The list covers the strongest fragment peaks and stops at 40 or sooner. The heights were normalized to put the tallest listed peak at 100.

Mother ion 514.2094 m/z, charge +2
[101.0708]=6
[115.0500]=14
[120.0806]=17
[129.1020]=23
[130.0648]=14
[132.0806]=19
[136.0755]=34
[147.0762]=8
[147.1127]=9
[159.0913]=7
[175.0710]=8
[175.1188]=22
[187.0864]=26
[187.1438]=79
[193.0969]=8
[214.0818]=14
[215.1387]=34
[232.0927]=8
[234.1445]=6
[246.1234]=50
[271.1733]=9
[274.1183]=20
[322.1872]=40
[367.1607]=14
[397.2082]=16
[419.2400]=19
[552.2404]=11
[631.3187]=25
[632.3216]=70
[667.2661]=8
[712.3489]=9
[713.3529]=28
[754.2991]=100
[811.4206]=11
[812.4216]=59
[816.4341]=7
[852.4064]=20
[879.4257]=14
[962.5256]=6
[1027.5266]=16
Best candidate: SWSDDDFR (99%)
Modifications: none
Formula: C44H58N12O17
Monoisotopic mass: 1026.4043 Da
Mass error: -0.0 ppm
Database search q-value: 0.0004
Neutral mass: 1026.404 Da
Explained peaks:
120.08	imm F
159.09	imm W
175.12	y(1)
246.12	a(2)
274.12	b(2)
322.19	y(2)
552.24	y(4)
667.27	y(5)
754.30	y(6)

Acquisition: Taxonomy: Nicotiana benthamiana. Sample details: material: leaf nuclear fractions and isolated Cajal bodies; extract: fluorescence-activated sorted nuclei and particles, crosslink reversed; method: label-free, Orbitrap Exploris 480, top20 HCD; pooled peak list. Digest: trypsin. Fragment m/z values are singly charged equivalents where a charge could be assigned, and as recorded otherwise.